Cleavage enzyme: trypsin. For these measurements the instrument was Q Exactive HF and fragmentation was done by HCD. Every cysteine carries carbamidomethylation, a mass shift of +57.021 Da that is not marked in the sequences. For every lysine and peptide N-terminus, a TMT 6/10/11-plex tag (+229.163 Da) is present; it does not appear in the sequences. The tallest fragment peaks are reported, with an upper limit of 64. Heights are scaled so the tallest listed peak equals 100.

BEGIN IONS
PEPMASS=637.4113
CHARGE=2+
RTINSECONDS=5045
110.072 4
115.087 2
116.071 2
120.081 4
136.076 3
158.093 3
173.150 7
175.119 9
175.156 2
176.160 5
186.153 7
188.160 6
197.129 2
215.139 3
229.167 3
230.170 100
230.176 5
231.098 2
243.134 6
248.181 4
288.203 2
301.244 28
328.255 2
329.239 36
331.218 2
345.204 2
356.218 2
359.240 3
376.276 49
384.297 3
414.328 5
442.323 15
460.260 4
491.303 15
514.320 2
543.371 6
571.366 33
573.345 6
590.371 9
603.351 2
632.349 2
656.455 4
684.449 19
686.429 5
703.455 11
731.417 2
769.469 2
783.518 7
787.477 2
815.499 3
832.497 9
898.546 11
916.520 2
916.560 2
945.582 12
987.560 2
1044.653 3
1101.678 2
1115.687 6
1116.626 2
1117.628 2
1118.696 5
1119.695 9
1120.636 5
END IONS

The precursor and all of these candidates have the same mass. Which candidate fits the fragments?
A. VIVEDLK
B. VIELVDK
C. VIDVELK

B; VIELVDK. Matches (b and y ions) = 6 for A, 12 for B and 7 for C.

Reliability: secure
Fragment annotation:
376.28	y1+
491.30	y2+
590.37	y3+
703.46	y4+
832.50	y5+
945.58	y6+
329.24	b1+
442.32	b2+
571.37	b3+
684.45	b4+
783.52	b5+
898.55	b6+
573.35	y3-NH3+
686.43	y4-NH3+
301.24	a1+
414.33	a2+
543.37	a3+
656.46	a4+
215.14	int(IE-CO)
243.13	int(IE)
356.22	int(IEL)
230.17	tag ion